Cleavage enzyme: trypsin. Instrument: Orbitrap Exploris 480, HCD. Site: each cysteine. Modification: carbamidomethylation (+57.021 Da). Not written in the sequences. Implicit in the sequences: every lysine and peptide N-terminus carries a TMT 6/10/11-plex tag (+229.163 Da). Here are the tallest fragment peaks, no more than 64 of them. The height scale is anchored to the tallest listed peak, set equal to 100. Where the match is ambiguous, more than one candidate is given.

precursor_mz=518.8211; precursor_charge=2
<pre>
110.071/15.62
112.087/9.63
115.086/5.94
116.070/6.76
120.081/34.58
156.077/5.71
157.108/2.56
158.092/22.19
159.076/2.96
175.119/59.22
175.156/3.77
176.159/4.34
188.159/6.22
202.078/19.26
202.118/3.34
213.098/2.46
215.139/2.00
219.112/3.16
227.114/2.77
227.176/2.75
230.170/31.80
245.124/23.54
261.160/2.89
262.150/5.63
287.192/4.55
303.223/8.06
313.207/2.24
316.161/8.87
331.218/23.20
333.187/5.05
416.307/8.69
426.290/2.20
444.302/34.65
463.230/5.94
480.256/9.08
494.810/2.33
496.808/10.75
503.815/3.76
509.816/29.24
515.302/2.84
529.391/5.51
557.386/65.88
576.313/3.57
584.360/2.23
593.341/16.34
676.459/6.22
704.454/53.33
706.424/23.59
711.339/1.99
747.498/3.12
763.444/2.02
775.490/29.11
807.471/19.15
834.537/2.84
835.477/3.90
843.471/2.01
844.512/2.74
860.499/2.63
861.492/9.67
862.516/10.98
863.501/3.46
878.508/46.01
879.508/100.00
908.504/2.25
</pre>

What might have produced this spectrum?
TILFASR
Estimated probability: 0.99

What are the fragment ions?
y1+ 175.119
y2+ 262.150
y3+ 333.187
y4+ 480.256
y5+ 593.341
y6+ 706.424
b1+ 331.218
b2+ 444.302
b3+ 557.386
b4+ 704.454
b5+ 775.490
b6+ 862.516
y1-H2O+ 157.108
y1-NH3+ 158.092
y2-NH3+ 245.124
y3-NH3+ 316.161
y4-NH3+ 463.230
y5-NH3+ 576.313
b2-H2O+ 426.290
b6-H2O+ 844.512
a1+ 303.223
a2+ 416.307
a3+ 529.391
a4+ 676.459
a5+ 747.498
parent-H2O++ 509.816
int(AS) 159.076
int(FA) 219.112
int(IL) 227.176
int(LF) 261.160
imm(R-NH3) 112.087
imm(F) 120.081
whole tag 230.170

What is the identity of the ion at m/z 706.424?
Assignment for m/z 706.424: y6+, i.e. the last 6 residues (ILFASR), charge 1+.

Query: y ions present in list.
y1, y2, y3, y4, y5 and y6.

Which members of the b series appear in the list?
b1, b2, b3, b4, b5 and b6.